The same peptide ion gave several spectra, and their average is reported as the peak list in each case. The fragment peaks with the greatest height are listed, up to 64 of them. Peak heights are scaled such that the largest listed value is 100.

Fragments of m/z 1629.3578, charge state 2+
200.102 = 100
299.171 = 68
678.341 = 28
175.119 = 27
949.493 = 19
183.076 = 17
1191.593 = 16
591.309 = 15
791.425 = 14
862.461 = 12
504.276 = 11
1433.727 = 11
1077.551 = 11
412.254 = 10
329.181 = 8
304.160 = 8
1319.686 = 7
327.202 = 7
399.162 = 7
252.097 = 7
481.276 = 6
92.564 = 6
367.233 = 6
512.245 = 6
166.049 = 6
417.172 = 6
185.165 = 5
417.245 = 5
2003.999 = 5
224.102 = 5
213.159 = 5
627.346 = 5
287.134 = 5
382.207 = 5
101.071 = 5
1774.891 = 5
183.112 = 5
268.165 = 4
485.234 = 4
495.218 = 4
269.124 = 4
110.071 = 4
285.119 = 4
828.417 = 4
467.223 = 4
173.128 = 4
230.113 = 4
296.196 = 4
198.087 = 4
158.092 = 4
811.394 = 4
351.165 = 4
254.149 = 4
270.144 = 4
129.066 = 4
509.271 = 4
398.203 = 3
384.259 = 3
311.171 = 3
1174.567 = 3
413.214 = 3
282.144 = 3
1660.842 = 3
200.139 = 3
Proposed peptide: AQVINTNSLSLITQNNINKNQSALSSSIER (0.99)
Backbone bonds with an ion: 20 of 29 | Protein: Flagellin (fliC, P04949) | Protein positions: 2-31
Peak identities:
200.102 = 100 "b2"
299.171 = 68 "b3"
678.341 = 28 "y6"
175.119 = 27 "y1"
949.493 = 19 "y9"
183.076 = 17 "b2-NH3"
1191.593 = 16 "y11"
591.309 = 15 "y5"
791.425 = 14 "y7"
862.461 = 12 "y8"
504.276 = 11 "y4"
1433.727 = 11 "y13"
1077.551 = 11 "y10"
412.254 = 10 "b4"
329.181 = 8 "int(INT)"
304.160 = 8 "y2"
1319.686 = 7 "y12"
327.202 = 7 "int(VIN)"
399.162 = 7 "?"
252.097 = 7 "?"
481.276 = 6 "?"
92.564 = 6 "?"
367.233 = 6 "?"
512.245 = 6 "?"
166.049 = 6 "?"
417.172 = 6 "int(NTNS)"
185.165 = 5 "int(VI-CO)"
417.245 = 5 "y3"
2003.999 = 5 "y18"
224.102 = 5 "?"
213.159 = 5 "int(VI)"
627.346 = 5 "b6"
287.134 = 5 "y2-NH3"
382.207 = 5 "?"
101.071 = 5 "immonium Q"
1774.891 = 5 "y16"
183.112 = 5 "?"
268.165 = 4 "?"
485.234 = 4 "?"
495.218 = 4 "?"
269.124 = 4 "?"
110.071 = 4 "?"
285.119 = 4 "?"
828.417 = 4 "b8"
467.223 = 4 "?"
173.128 = 4 "?"
230.113 = 4 "int(TQ)"
296.196 = 4 "?"
198.087 = 4 "?"
158.092 = 4 "y1-NH3"
811.394 = 4 "b8-NH3"
351.165 = 4 "?"
254.149 = 4 "?"
270.144 = 4 "?"
129.066 = 4 "?"
509.271 = 4 "b5-NH3"
398.203 = 3 "?"
384.259 = 3 "a4"
311.171 = 3 "int(INT-H2O)"
1174.567 = 3 "y11-NH3"
413.214 = 3 "?"
282.144 = 3 "b3-NH3"
1660.842 = 3 "?"
200.139 = 3 "?"

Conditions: Sample from Escherichia coli. Fragmentation technique: HCD.